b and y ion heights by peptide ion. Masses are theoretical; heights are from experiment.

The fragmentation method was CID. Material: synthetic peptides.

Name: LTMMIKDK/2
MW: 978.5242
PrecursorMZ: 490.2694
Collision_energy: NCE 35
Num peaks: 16
147.113 6 y(1)
215.139 21 b(2)
262.140 7 y(2)
317.683 1 y(5)(2+)
346.180 5 b(3)
383.204 34 y(6)(2+)
390.235 16 y(3)
433.727 43 y(7)(2+)
477.220 11 b(4)
503.319 39 y(4)
590.304 4 b(5)
634.359 39 y(5)
718.399 2 b(6)
765.400 100 y(6)
833.426 34 b(7)
866.447 16 y(7)

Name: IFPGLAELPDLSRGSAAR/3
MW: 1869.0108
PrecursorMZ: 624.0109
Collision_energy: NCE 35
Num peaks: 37
231.127 1 y(5)(2+)
246.156 1 y(2)
261.160 6 b(2)
309.178 1 y(6)(2+)
317.193 1 y(3)
352.694 1 y(7)(2+)
358.213 1 b(3)
404.225 1 y(4)
409.236 2 y(8)(2+)
415.234 1 b(4)
461.247 1 y(5)
466.749 1 y(9)(2+)
515.275 4 y(10)(2+)
528.318 3 b(5)
599.355 2 b(6)
617.348 1 y(6)
636.339 6 y(12)(2+)
671.857 12 y(13)(2+)
704.380 1 y(7)
705.393 1 b(13)(2+)
728.398 4 b(7)
728.399 4 y(14)(2+)
733.904 1 b(14)(2+)
756.910 4 y(15)(2+)
777.420 1 b(15)(2+)
805.436 100 y(16)(2+)
812.938 1 b(16)(2+)
817.464 1 y(8)
841.482 1 b(8)
848.457 1 b(17)(2+)
878.971 1 y(17)(2+)
932.491 1 y(9)
1029.544 1 y(10)
1053.562 1 b(10)
1142.628 1 y(11)
1166.646 1 b(11)
1253.678 1 b(12)

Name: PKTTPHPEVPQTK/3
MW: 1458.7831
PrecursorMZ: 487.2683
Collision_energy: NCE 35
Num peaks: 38
147.113 2 y(1)
164.105 1 b(3)(2+)
226.155 22 b(2)
237.140 3 y(4)(2+)
248.160 3 y(2)
263.155 1 b(5)(2+)
286.674 1 y(5)(2+)
327.203 4 b(3)
331.685 25 b(6)(2+)
351.195 1 y(6)(2+)
376.219 1 y(3)
380.211 3 b(7)(2+)
399.721 100 y(7)(2+)
428.250 4 b(4)
444.732 8 b(8)(2+)
468.251 14 y(8)(2+)
473.272 24 y(4)
494.267 4 b(9)(2+)
516.777 34 y(9)(2+)
525.303 2 b(5)
542.793 2 b(10)(2+)
567.301 13 y(10)(2+)
572.340 13 y(5)
606.822 6 b(11)(2+)
617.825 79 y(11)(2+)
657.346 4 b(12)(2+)
662.362 33 b(6)
681.872 43 y(12)(2+)
701.383 6 y(6)
759.415 1 b(7)
798.436 39 y(7)
888.457 1 b(8)
935.495 2 y(8)
987.526 3 b(9)
1032.547 2 y(9)
1084.579 1 b(10)
1133.595 1 y(10)
1234.643 1 y(11)

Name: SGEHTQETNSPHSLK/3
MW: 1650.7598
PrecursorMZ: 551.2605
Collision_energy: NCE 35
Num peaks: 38
174.118 1 y(3)(2+)
242.648 10 y(4)(2+)
256.609 1 b(5)(2+)
260.197 7 y(2)
274.103 5 b(3)
291.174 30 y(5)(2+)
320.638 4 b(6)(2+)
334.690 29 y(6)(2+)
347.229 34 y(3)
385.159 17 b(7)(2+)
411.162 15 b(4)
435.683 39 b(8)(2+)
442.235 55 y(8)(2+)
484.288 35 y(4)
492.704 25 b(9)(2+)
506.757 13 y(9)(2+)
512.210 18 b(5)
536.221 56 b(10)(2+)
570.786 6 y(10)(2+)
581.341 100 y(5)
584.747 3 b(11)(2+)
621.310 17 y(11)(2+)
640.269 18 b(6)
653.276 52 b(12)(2+)
668.373 51 y(6)
689.839 40 y(12)(2+)
696.792 35 b(13)(2+)
753.334 43 b(14)(2+)
754.360 14 y(13)(2+)
769.311 49 b(7)
782.416 56 y(7)
870.359 17 b(8)
883.463 11 y(8)
984.402 10 b(9)
1012.506 3 y(9)
1071.434 8 b(10)
1140.564 1 y(10)
1168.487 1 b(11)

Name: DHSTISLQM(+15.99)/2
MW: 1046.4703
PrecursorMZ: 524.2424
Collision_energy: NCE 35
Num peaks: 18
166.053 40 y(1)
221.090 4 b(4)(2+)
253.093 6 b(2)
294.112 30 y(2)
321.148 1 b(6)(2+)
340.125 3 b(3)
407.196 21 y(3)
441.173 13 b(4)
441.719 17 b(8)(2+)
494.228 69 y(4)
554.257 51 b(5)
607.312 6 y(5)
641.289 25 b(6)
708.360 3 y(6)
754.373 43 b(7)
795.392 2 y(7)
882.432 100 b(8)
932.451 1 y(8)

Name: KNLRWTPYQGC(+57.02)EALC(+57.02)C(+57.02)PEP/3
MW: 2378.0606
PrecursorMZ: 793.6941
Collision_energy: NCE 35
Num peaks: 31
243.145 1 b(2)
245.113 4 y(2)
342.166 17 y(3)
356.229 1 b(3)
400.232 1 b(6)(2+)
502.197 1 y(4)
512.330 1 b(4)
530.290 1 b(8)(2+)
594.320 1 b(9)(2+)
662.227 1 y(5)
698.410 1 b(5)
767.367 2 b(12)(2+)
775.311 20 y(6)
802.886 1 b(13)(2+)
846.348 1 y(7)
859.428 1 b(14)(2+)
939.443 1 b(15)(2+)
975.391 1 y(8)
1012.427 1 y(16)(2+)
1019.458 100 b(16)(2+)
1059.573 1 b(8)
1067.985 11 b(17)(2+)
1068.969 5 y(17)(2+)
1125.990 2 y(18)(2+)
1132.506 4 b(18)(2+)
1135.422 1 y(9)
1187.632 1 b(9)
1192.443 2 y(10)
1244.653 1 b(10)
1320.502 1 y(11)
1404.684 1 b(11)

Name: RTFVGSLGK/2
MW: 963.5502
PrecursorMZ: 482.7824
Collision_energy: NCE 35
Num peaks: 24
147.113 12 y(1)
202.629 1 y(4)(2+)
204.134 53 y(2)
231.140 1 y(5)(2+)
252.650 1 b(4)(2+)
258.156 2 b(2)
280.674 1 y(6)(2+)
281.161 1 b(5)(2+)
317.218 21 y(3)
324.677 3 b(6)(2+)
354.208 1 y(7)(2+)
381.219 1 b(7)(2+)
404.250 8 y(4)
405.224 11 b(3)
409.730 2 b(8)(2+)
461.272 35 y(5)
504.293 29 b(4)
560.340 8 y(6)
561.314 23 b(5)
648.346 56 b(6)
707.409 6 y(7)
761.430 100 b(7)
808.456 15 y(8)
818.452 96 b(8)

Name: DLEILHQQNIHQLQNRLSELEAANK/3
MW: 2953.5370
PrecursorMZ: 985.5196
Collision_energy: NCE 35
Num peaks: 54
323.182 1 y(6)(2+)
332.193 4 y(3)
358.161 15 b(3)
361.198 1 b(6)(2+)
403.230 10 y(4)
425.227 2 b(7)(2+)
431.219 1 y(8)(2+)
471.245 12 b(4)
489.256 1 b(8)(2+)
532.273 4 y(5)
546.278 1 b(9)(2+)
584.329 3 b(5)
622.833 4 y(11)(2+)
645.357 9 y(6)
671.349 4 b(11)(2+)
686.863 6 y(12)(2+)
721.388 14 b(6)
735.378 5 b(12)(2+)
743.405 6 y(13)(2+)
774.399 5 y(7)
791.920 12 b(13)(2+)
807.434 10 y(14)(2+)
849.446 15 b(7)
861.431 8 y(8)
875.963 26 y(15)(2+)
912.971 12 b(15)(2+)
932.505 13 y(16)(2+)
974.515 17 y(9)
977.505 16 b(8)
989.527 1 y(17)(2+)
1053.556 28 y(18)(2+)
1091.548 11 b(9)
1117.585 37 y(19)(2+)
1130.616 4 y(10)
1155.601 25 b(19)(2+)
1186.115 100 y(20)(2+)
1204.632 14 b(10)
1242.657 48 y(21)(2+)
1244.659 5 y(11)
1276.664 57 b(21)(2+)
1299.199 11 y(22)(2+)
1312.183 20 b(22)(2+)
1341.691 9 b(11)
1347.702 51 b(23)(2+)
1363.720 5 y(23)(2+)
1372.718 1 y(12)
1404.723 29 b(24)(2+)
1469.750 5 b(12)
1485.802 5 y(13)
1582.834 5 b(13)
1613.861 2 y(14)
1710.892 2 b(14)
1750.919 1 y(15)
1978.047 1 y(17)

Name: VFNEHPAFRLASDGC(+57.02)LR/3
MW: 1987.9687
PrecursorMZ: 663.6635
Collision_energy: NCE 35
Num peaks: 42
247.144 4 b(2)
253.131 2 y(4)(2+)
288.203 1 y(2)
314.148 2 b(5)(2+)
354.161 3 y(6)(2+)
361.187 5 b(3)
362.674 2 b(6)(2+)
398.193 2 b(7)(2+)
446.221 5 y(8)(2+)
448.234 2 y(3)
490.230 8 b(4)
505.255 19 y(4)
524.272 12 y(9)(2+)
549.778 11 b(9)(2+)
597.806 16 y(10)(2+)
606.320 13 b(10)(2+)
620.282 16 y(5)
627.289 55 b(5)
633.325 28 y(11)(2+)
641.838 65 b(11)(2+)
681.851 100 y(12)(2+)
685.354 6 b(12)(2+)
707.314 15 y(6)
742.868 16 b(13)(2+)
750.380 55 y(13)(2+)
771.378 6 b(14)(2+)
778.351 12 y(7)
795.378 19 b(7)
814.902 15 y(14)(2+)
851.394 7 b(15)(2+)
871.923 75 y(15)(2+)
891.435 4 y(8)
907.936 5 b(16)(2+)
942.447 7 b(8)
945.457 8 y(16)(2+)
1047.536 3 y(9)
1098.548 1 b(9)
1194.605 1 y(10)
1211.632 1 b(10)
1265.642 1 y(11)
1282.669 1 b(11)
1484.728 1 b(13)

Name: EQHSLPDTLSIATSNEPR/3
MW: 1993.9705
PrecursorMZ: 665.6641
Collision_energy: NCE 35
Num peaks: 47
201.111 1 y(3)(2+)
258.108 2 b(2)
258.132 2 y(4)(2+)
272.172 21 y(2)
298.145 2 b(5)(2+)
301.648 1 y(5)(2+)
346.672 1 b(6)(2+)
352.172 1 y(6)(2+)
387.691 4 y(7)(2+)
395.167 4 b(3)
401.214 8 y(3)
404.185 84 b(7)(2+)
444.233 5 y(8)(2+)
454.709 2 b(8)(2+)
482.199 4 b(4)
511.251 9 b(9)(2+)
515.257 21 y(4)
544.291 5 y(10)(2+)
554.767 12 b(10)(2+)
594.815 20 y(11)(2+)
595.283 4 b(5)
602.289 69 y(5)
611.309 16 b(11)(2+)
646.828 100 b(12)(2+)
652.328 4 y(12)(2+)
692.336 4 b(6)
697.352 21 b(13)(2+)
700.854 4 y(13)(2+)
703.337 43 y(6)
740.868 18 b(14)(2+)
757.396 9 y(14)(2+)
774.374 39 y(7)
797.889 6 b(15)(2+)
800.912 2 y(15)(2+)
807.363 63 b(7)
862.410 54 b(16)(2+)
869.442 5 y(16)(2+)
887.458 9 y(8)
908.411 2 b(8)
933.471 13 y(17)(2+)
974.490 6 y(9)
1021.495 4 b(9)
1087.574 1 y(10)
1108.527 2 b(10)
1188.622 1 y(11)
1292.648 1 b(12)
1480.728 1 b(14)

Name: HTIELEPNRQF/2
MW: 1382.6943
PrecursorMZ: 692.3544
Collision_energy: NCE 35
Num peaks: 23
239.114 14 b(2)
294.145 3 y(2)
331.174 1 y(5)(2+)
352.198 6 b(3)
362.187 1 b(6)(2+)
450.246 5 y(3)
452.238 2 y(7)(2+)
481.241 13 b(4)
564.289 6 y(4)
594.325 13 b(5)
609.815 53 b(10)(2+)
623.825 5 y(10)(2+)
661.342 100 y(5)
723.367 29 b(6)
790.384 23 y(6)
820.420 1 b(7)
903.468 16 y(7)
934.463 3 b(8)
1032.511 18 y(8)
1090.564 5 b(9)
1145.595 35 y(9)
1218.623 1 b(10)
1246.643 9 y(10)